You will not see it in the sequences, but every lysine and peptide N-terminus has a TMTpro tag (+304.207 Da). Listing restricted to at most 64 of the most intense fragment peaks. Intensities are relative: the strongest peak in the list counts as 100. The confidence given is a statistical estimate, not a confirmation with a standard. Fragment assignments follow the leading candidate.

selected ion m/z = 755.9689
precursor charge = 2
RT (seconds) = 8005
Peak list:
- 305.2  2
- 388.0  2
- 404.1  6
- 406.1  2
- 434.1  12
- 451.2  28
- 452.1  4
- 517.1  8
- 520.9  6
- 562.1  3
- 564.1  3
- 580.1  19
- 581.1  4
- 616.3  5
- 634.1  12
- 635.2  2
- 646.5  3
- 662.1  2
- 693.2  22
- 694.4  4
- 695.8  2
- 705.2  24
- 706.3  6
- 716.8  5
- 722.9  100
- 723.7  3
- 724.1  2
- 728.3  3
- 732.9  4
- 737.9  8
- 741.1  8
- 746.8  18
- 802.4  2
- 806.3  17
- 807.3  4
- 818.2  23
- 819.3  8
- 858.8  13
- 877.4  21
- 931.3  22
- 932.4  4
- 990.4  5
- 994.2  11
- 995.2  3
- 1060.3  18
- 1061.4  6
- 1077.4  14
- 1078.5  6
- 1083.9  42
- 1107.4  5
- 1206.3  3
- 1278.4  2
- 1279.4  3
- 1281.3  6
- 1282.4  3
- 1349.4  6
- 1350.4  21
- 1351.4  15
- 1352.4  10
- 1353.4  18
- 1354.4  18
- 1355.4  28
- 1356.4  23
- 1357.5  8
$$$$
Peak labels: 451.2 (y1 +K) | 580.1 (y2 +E) | 693.2 (y3 +L) | 806.3 (y4 +L) | 877.4 (y5 +A) | 990.4 (y6 +L) | 1077.4 (y7 +S) | 520.9 (b2 +ES) | 634.1 (b3 +L) | 705.2 (b4 +A) | 818.2 (b5 +L) | 931.3 (b6 +L) | 1060.3 (b7 +E) | 562.1 (y2-H2O) | 616.3 (b3-H2O) | 406.1 (a1) | 434.1 (b1 or y1-NH3) | 746.8 (p-H2O(2+)) | 452.1 (y1+i) | 581.1 (y2+i) | 635.2 (b3+i) | 694.4 (y3+i) | 706.3 (b4+i) | 807.3 (y4+i) | 819.3 (b5+i) | 932.4 (b6+i) | 1061.4 (b7+i) | 1078.5 (y7+i)
Interpretation: ESLALLEK (confident)
Modified residues: only the fixed ones
Monoisotopic mass: 1509.9263 Da
Error: -2.0 ppm
Intensity explained: 45%
Observed mass: 1509.923 Da

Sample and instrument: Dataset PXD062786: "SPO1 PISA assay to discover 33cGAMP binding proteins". Species of origin: Bacillus phage SPO1. Sample conditions: material: phage-infected cell lysate; extract: soluble protein after heat treatment (PISA); multiplexed conditions: buffer control, 3′3′-cGAMP 200 µM, 3′3′-cGG 200 µM; heat gradient 48–58 °C. Peptides were generated by digestion with trypsin. The fragmentation method was CID, and the measurements were made on Orbitrap Eclipse. Low-resolution MS/MS; allow 0.5 m/z on fragment masses.